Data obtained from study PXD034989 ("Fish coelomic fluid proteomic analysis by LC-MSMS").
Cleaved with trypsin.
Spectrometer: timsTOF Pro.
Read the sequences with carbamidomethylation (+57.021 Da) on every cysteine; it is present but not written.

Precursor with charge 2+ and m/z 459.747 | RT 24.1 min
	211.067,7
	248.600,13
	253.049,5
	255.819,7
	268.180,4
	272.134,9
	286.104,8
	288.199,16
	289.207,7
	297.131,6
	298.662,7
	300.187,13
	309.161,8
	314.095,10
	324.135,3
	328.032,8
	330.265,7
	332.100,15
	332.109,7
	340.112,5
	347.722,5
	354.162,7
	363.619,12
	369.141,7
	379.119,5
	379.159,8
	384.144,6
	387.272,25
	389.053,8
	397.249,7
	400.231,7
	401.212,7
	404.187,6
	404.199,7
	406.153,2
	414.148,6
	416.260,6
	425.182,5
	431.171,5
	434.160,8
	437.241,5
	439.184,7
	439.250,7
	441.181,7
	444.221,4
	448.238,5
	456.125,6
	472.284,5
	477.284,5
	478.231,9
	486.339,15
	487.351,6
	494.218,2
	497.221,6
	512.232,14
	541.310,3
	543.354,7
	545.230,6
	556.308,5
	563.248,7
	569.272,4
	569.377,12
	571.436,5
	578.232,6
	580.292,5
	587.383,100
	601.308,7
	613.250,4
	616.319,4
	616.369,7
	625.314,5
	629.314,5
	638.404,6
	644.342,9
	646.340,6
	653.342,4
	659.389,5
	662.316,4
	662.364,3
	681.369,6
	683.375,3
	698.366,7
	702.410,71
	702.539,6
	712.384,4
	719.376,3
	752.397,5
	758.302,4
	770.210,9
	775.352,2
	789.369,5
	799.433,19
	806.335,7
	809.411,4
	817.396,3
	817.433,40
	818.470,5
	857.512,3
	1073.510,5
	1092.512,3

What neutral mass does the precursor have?
That works out to 917.479 Da: (m/z − 1.00728) × 2.

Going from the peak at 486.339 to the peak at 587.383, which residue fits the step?
Spacing 101.044 -> threonine (T), residue mass 101.048.

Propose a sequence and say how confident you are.
TDDTVVLR (firm, 99%)

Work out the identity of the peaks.
y_5 587.383
y_6 702.410
y_7 817.433
y_3 387.272
y_7-H2O 799.433
y_2 288.199
y_4 486.339
internal TVV 300.187
y_5-H2O 569.377
b_3-H2O 314.095
b_3 332.109
internal DDTV 431.171

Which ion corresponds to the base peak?
What appears at m/z 587.383 is y_5, namely the last 5 residues (TVVLR), charge 1+.

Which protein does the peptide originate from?
Toll-like receptor 4 (LOC113057539, A0A6P6L874, Carassius auratus), residues 189 to 196 (shared; other genes: 5).

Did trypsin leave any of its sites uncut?
No missed sites.